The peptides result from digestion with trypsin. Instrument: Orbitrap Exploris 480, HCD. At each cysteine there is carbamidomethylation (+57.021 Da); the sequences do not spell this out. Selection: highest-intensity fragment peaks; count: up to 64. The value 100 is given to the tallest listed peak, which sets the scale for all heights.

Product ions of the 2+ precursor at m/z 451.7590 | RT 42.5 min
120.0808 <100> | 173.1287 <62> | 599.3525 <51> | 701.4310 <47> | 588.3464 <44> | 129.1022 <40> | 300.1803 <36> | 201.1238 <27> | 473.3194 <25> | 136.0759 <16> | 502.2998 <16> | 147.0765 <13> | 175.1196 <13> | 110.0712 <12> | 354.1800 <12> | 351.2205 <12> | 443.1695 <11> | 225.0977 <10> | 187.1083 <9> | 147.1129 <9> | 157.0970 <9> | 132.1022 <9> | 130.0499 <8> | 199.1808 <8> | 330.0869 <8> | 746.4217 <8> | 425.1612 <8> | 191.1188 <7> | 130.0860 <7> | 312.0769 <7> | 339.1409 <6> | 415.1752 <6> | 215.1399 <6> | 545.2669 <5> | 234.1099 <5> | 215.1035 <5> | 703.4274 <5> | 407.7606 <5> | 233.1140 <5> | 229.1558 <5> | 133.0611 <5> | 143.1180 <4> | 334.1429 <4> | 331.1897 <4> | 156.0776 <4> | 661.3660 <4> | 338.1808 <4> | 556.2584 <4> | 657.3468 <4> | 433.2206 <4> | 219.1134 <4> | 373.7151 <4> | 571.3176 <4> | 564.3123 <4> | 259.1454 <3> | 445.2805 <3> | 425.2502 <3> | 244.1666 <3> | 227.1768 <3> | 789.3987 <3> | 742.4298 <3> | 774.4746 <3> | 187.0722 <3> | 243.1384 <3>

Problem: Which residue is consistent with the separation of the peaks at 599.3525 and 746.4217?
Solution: The gap amounts to 147.0692; the matching residue is phenylalanine (F) at residue mass 147.0684.

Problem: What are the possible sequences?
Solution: GVFPGAQVK (confidence 99%)

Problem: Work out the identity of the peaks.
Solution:
120.0808 imm F
129.1022 a2+
130.0860 y1-NH3+
147.1129 y1+
157.0970 b2+
229.1558 y2-NH3+
243.1384 y5-NH3++
300.1803 y6++
354.1800 internal PGAQ
373.7151 y7++
445.2805 y4+
502.2998 y5+
599.3525 y6+
746.4217 y7+